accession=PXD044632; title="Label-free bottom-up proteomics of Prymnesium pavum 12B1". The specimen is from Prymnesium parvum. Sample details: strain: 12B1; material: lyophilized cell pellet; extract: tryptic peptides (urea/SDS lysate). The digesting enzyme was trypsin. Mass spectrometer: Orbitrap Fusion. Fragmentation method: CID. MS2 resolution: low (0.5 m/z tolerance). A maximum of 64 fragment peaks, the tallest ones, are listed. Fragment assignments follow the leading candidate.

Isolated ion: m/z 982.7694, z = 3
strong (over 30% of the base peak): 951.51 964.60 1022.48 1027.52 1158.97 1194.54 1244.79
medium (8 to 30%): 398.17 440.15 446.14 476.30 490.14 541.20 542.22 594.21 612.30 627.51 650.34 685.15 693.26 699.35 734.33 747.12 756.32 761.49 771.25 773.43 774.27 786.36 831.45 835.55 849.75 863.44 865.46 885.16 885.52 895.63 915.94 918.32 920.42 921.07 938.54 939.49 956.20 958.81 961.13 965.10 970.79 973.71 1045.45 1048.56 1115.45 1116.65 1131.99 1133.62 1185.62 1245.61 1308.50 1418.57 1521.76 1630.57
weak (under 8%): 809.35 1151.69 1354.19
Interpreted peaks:
951.51,y18(2+)
1027.52,b12-18
1158.97,y23(2+)
1244.79,y25(2+)
1022.48,y20(2+)
1194.54,y24(2+)
773.43,y14(2+) or y23(3+)
1045.45,b12
699.35,b8-18
1115.45,y22(2+) or y10-18
756.32,b9-18
612.30,b7-18
1185.62,y24-18(2+) or a14
541.20,b6-18
734.33,y6
440.15,b5-18
1133.62,y10
Candidate: EAEGATASGEAAPASTPADEAEAKTEEAER
Confidence: 90%
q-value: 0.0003
Protein match: Uncharacterized protein (AB1Y20_015322, A0AB34K049)
Precursor neutral mass: 2945.286 Da
Order taken from the database: E1-A5, S8-E10, P13-E20, A21-K24, T25-R30